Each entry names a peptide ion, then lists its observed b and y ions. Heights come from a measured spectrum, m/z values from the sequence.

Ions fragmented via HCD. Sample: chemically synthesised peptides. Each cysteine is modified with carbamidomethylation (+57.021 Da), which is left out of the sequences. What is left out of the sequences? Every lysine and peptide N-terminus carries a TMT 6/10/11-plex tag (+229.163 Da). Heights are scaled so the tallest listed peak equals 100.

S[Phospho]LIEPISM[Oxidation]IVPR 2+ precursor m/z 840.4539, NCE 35
175.119	21	y1
272.172	75	y2
371.240	19	y3
397.169	68	b1
484.324	13	y4
510.253	6	b2
623.337	49	b3
631.360	4	y5
718.392	16	y6
752.379	100	b4
928.528	52	y8
962.516	13	b6
1057.571	24	y9
1170.655	16	y10
1283.739	17	y11
1408.736	9	b10

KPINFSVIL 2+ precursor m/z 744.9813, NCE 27
245.186	6	y2
456.308	2	b4^2+
529.842	6	b5^2+
573.358	27	b6^2+
587.428	7	b1
622.892	100	b7^2+
679.434	91	b8^2+
902.535	1	y8
1145.708	2	b6
1244.777	3	b7

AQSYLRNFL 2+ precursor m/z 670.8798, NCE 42
132.102	5	y1
279.170	14	y2
301.207	55	b1
393.213	1	y3
429.266	52	b2
474.777	38	b6^2+
516.298	95	b3
531.798	12	b7^2+
549.314	14	y4
605.333	6	b8^2+
679.361	100	b4
792.445	34	b5
825.462	9	y6
912.494	12	y7
948.546	1	b6
1040.552	13	y8

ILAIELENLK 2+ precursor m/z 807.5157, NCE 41
343.254	100	b1
376.276	55	y1
456.338	78	b2
489.360	24	y2
527.375	91	b3
603.403	30	y3
640.460	31	b4
732.445	16	y4
769.502	42	b5
845.529	15	y5
882.586	12	b6
974.572	12	y6
1011.629	11	b7
1087.656	8	y7
1125.672	7	b8
1158.693	8	y8
1238.756	2	b9
1271.777	7	y9

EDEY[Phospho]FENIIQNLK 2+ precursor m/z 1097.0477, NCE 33
359.213	24	b1
376.276	100	y1
474.240	63	b2
489.360	40	y2
603.282	21	b3
603.403	35	y3
731.461	48	y4
844.545	23	y5
846.312	12	b4
993.380	13	b5
1071.672	19	y7
1122.423	23	b6
1200.715	12	y8
1236.466	29	b7
1349.550	25	b8
1462.634	21	b9
1817.820	10	b12

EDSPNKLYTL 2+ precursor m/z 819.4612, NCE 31
233.150	4	y2
359.213	22	b1
474.240	100	b2
561.272	22	b3
565.316	46	b6^2+
621.858	87	b7^2+
703.390	100	b8^2+
753.914	50	b9^2+
772.367	4	b5
866.555	3	y5
980.598	1	y6
1077.651	12	y7
1164.683	25	y8
1242.709	1	b7
1279.710	6	y9

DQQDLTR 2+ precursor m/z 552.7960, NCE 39
175.119	85	y1
345.197	27	b1
389.251	71	y3
473.256	14	b2
601.314	10	b3
716.341	100	b4
760.395	29	y6
829.425	19	b5
930.473	13	b6